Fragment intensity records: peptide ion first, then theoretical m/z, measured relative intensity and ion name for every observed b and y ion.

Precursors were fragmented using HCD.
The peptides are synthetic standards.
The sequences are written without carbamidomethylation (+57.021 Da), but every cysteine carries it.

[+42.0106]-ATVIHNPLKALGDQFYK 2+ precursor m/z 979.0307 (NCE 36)
147.113 | 1300 <y1>; 215.103 | 3501 <b2>; 310.176 | 2600 <y2>; 314.171 | 10000 <b3>
427.255 | 3401 <b4>; 457.245 | 1500 <y3>; 544.317 | 400 <b10(2+)>; 564.314 | 5098 <b5>
585.303 | 1500 <y4>; 600.859 | 100 <b11(2+)>; 678.357 | 4299 <b6>; 686.883 | 200 <b13(2+)>
697.377 | 200 <y12(2+)>; 700.330 | 400 <y5>; 750.912 | 200 <b14(2+)>; 757.352 | 1801 <y6>
765.907 | 700 <y13(2+)>; 775.410 | 500 <b7>; 822.449 | 200 <y14(2+)>; 824.446 | 200 <b15(2+)>
870.436 | 1300 <y7>; 888.494 | 1300 <b8>; 941.473 | 1899 <y8>; 1016.589 | 300 <b9>
1069.568 | 1400 <y9>; 1087.626 | 200 <b10>; 1182.652 | 300 <y10>; 1200.710 | 200 <b11>
1279.704 | 3301 <y11>; 1372.758 | 300 <b13>; 1393.747 | 1000 <y12>; 1530.806 | 800 <y13>
1643.890 | 100 <y14>

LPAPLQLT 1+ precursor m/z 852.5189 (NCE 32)
120.066 | 700 <y1>; 211.144 | 3899 <b2>; 282.181 | 2300 <b3>; 361.208 | 1801 <y3>
379.234 | 3601 <b4>; 474.292 | 500 <y4>; 492.318 | 2400 <b5>; 571.345 | 10000 <y5>
620.377 | 6201 <b6>; 642.382 | 1200 <y6>; 733.461 | 2700 <b7>; 739.435 | 2200 <y7>

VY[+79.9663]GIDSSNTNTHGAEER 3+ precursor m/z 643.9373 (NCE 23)
175.119 | 400 <y1>; 304.162 | 1100 <y2>; 343.105 | 3701 <b2>; 349.664 | 200 <y6(2+)>
400.127 | 1100 <b3>; 400.188 | 100 <y7(2+)>; 433.204 | 200 <y3>; 457.210 | 200 <y8(2+)>
507.734 | 200 <y9(2+)>; 513.211 | 1500 <b4>; 561.263 | 800 <y5>; 564.755 | 500 <y10(2+)>
608.271 | 900 <y11(2+)>; 628.238 | 1300 <b5>; 651.787 | 3301 <y12(2+)>; 685.275 | 500 <b12(2+)>
698.322 | 600 <y6>; 709.301 | 7002 <y13(2+)>; 713.785 | 200 <b13(2+)>; 715.270 | 100 <b6>
765.843 | 800 <y14(2+)>; 794.353 | 10000 <y15(2+)>; 799.369 | 200 <y7>; 813.825 | 1000 <b15(2+)>
913.412 | 400 <y8>; 915.868 | 3701 <y16(2+)>; 1014.460 | 100 <y9>

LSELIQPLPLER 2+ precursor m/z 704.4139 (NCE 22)
175.119 | 200 <y1>; 201.123 | 300 <b2>; 330.166 | 1801 <b3>; 426.751 | 200 <y7(2+)>
443.250 | 4299 <b4>; 483.293 | 200 <y8(2+)>; 514.298 | 1700 <y4>; 539.835 | 200 <y9(2+)>
556.334 | 3301 <b5>; 604.356 | 500 <y10(2+)>; 627.382 | 300 <y5>; 647.872 | 100 <y11(2+)>
684.393 | 2900 <b6>; 724.435 | 10000 <y6>; 781.445 | 100 <b7>; 852.494 | 5400 <y7>
894.529 | 500 <b8>; 965.578 | 1801 <y8>; 1078.662 | 400 <y9>

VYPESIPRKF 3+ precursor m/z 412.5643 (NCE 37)
166.086 | 1400 <y1>; 263.139 | 600 <b2>; 274.171 | 300 <y4(2+)>; 294.181 | 1400 <y2>
438.751 | 100 <y7(2+)>; 450.282 | 600 <y3>; 487.277 | 800 <y8(2+)>; 547.335 | 10000 <y4>
660.419 | 1500 <y5>; 747.451 | 10000 <y6>; 876.494 | 6602 <y7>; 973.547 | 300 <y8>

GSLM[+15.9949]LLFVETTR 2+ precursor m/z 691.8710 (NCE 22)
175.119 | 200 <y1>; 258.145 | 600 <b3>; 276.167 | 600 <y2>; 377.214 | 1300 <y3>
405.180 | 2000 <b4>; 506.257 | 3701 <y4>; 518.264 | 2700 <b5>; 563.302 | 1899 <y9(2+)>
605.325 | 4199 <y5>; 619.844 | 2500 <y10(2+)>; 631.348 | 3701 <b6>; 663.360 | 200 <y11(2+)>
752.394 | 10000 <y6>; 778.417 | 1600 <b7>; 865.478 | 5498 <y7>; 877.485 | 1200 <b8>
978.562 | 3301 <y8>; 1006.528 | 400 <b9>; 1107.575 | 200 <b10>; 1125.597 | 1300 <y9>